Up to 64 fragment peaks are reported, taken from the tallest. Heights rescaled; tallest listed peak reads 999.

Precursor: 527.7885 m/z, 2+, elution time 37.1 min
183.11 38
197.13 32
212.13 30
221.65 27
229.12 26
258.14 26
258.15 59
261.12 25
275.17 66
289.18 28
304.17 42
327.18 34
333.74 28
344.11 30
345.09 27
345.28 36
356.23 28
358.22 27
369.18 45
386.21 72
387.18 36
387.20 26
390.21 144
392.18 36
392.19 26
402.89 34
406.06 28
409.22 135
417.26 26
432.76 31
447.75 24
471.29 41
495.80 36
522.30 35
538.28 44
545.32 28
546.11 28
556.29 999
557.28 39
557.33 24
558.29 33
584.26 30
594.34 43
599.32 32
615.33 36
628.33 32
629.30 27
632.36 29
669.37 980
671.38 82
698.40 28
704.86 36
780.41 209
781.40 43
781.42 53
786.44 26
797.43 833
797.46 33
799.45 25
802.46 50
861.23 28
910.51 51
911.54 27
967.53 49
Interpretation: SGLQIFRSF (prob. 99%)
Mass error: +1.6 ppm
Matched intensity: 71%
Bond coverage: 7 of 8
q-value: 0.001
Protein: Peroxisomal targeting signal 2 receptor (Pex7, P97865)
Protein positions: 51-59
Taxon: Mus musculus
Neutral mass: 1053.562 Da
Residues the ladder does not order: S8-F9
Labelled peaks: b3 = 258.15; internal FR = 304.17; b4-NH3 = 369.18; b4 = 386.21; y6-H2O^2+ = 390.21; y3-NH3 = 392.19; y3 = 409.22; internal IFR = 417.26; y4-H2O = 538.28; internal QIFR = 545.32; y4 = 556.29; b6-H2O = 628.33; y5 = 669.37; y6-NH3 = 780.41; y6 = 797.43; b7 = 802.46; y7 = 910.51; y8 = 967.53

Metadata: Sample origin: Mus musculus. Recorded for this sample: material: plasma; extract: endogenous peptide extract. Digestion enzyme: none used. Mass spectrometer used: timsTOF HT.